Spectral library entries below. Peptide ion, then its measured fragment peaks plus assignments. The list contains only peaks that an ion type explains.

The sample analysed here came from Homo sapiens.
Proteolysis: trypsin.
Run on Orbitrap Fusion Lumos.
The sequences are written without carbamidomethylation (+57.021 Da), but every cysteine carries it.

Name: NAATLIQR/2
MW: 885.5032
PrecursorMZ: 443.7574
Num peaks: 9
158.092 656 a2
175.119 485 y1
186.087 394 b2
257.125 157 b3
303.178 130 y2
416.262 335 y3
529.346 318 y4
630.394 758 y5
701.431 999 y6
Estimated probability: 99%